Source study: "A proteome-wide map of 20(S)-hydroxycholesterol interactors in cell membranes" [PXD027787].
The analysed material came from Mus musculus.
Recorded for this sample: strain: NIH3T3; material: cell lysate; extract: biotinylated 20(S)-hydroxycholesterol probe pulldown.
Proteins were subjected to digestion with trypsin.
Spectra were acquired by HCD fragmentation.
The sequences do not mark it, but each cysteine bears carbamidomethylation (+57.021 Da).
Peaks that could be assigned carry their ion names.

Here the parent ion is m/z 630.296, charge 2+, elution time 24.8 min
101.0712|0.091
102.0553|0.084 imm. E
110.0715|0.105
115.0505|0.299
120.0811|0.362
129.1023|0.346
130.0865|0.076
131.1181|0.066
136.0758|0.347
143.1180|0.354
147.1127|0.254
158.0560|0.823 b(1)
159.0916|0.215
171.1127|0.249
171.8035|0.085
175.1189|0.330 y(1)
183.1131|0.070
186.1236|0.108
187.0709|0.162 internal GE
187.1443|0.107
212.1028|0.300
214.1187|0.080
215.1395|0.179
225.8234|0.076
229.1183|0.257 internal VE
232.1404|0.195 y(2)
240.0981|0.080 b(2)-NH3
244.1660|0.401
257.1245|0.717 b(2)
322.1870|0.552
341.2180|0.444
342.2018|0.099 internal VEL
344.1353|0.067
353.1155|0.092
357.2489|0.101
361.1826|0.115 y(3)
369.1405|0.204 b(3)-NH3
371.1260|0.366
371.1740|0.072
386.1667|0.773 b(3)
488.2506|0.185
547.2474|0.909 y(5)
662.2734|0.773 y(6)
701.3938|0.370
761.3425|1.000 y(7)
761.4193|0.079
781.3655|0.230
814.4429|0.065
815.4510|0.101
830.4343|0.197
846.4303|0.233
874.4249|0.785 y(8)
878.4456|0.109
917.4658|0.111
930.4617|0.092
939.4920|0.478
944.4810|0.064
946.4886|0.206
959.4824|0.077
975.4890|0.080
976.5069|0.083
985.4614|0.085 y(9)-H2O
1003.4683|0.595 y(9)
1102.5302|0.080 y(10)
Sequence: [+43.0058]-NVELVDGEEGR, 85%
Theoretical neutral mass: 1258.5790 Da
Share of listed intensity explained: 48%
Backbone bonds with an ion: 9 of 10
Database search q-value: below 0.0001
From protein: Hexokinase-2 (Hk2, O08528)
Species: Mus musculus